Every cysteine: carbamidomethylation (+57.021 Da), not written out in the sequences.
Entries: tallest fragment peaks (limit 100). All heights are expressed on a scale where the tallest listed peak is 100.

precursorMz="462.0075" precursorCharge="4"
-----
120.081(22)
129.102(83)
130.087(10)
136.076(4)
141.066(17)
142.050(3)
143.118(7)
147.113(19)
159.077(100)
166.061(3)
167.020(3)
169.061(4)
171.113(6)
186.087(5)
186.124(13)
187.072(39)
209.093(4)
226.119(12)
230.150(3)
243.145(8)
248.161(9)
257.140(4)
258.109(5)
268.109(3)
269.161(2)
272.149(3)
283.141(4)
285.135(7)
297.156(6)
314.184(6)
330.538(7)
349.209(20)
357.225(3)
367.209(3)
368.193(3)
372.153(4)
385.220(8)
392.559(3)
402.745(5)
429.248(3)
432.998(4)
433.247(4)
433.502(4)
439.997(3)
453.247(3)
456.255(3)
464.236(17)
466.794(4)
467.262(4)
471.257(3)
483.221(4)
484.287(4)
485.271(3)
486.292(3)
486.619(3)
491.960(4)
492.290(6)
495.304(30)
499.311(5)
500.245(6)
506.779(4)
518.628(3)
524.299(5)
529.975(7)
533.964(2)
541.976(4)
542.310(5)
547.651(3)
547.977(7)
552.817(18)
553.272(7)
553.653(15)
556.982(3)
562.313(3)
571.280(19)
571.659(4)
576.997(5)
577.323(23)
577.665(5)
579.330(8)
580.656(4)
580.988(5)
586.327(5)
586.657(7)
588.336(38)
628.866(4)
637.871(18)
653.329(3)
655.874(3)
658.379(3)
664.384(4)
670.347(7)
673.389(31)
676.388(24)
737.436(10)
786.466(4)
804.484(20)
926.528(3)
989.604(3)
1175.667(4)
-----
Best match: DAANKAVADGKKVIDTTK
Confidence: very high
PTMs: none
Protein's organism: Trichoplusia ni
Neutral mass: 1844.001 Da
Order not shown by the fragments: D1-A2
What each peak is: 129.102 = y1-H2O; 130.087 = y1-NH3; 143.118 = AV-CO internal; 147.113 = y1; 159.077 = a2; 169.061 = b2-H2O; 171.113 = AV internal; 186.087 = AN internal; 186.124 = GK internal; 187.072 = b2; 230.150 = y2-H2O; 243.145 = NK internal; 248.161 = y2; 258.109 = b3; 314.184 = ANK internal; 330.538 = y9+++; 349.209 = y3; 372.153 = b4; 385.220 = AANK internal; 392.559 = y11+++; 402.745 = y7++; 429.248 = DGKK internal; 464.236 = y4; 466.794 = y8++; 483.221 = b5-NH3; 491.960 = y14+++; 492.290 = y14+++ 13C; 495.304 = y9++; 500.245 = b5; 529.975 = y15+++; 552.817 = y10++; 553.272 = b6-H2O; 553.653 = y16+++; 571.280 = b6; 577.323 = y5; 579.330 = y11-H2O++; 588.336 = y11++; 628.866 = y12-H2O++; 637.871 = y12++; 653.329 = b7-NH3; 658.379 = y6-H2O; 664.384 = y13-H2O++; 670.347 = b7; 673.389 = y13++; 676.388 = y6; 737.436 = y14++; 786.466 = y7-H2O; 804.484 = y7; 989.604 = y9; 1175.667 = y11

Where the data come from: The sample derives from Trichoplusia ni. Recorded for this sample: strain: High Five cells; material: purified recombinant human UBR4/KCMF1/CALM1 complex with copurified insect proteins; extract: HisTrap affinity and size-exclusion purification. Proteins were cut into peptides with Asp-N. For these measurements the instrument was Orbitrap Exploris 480 and fragmentation was done by HCD.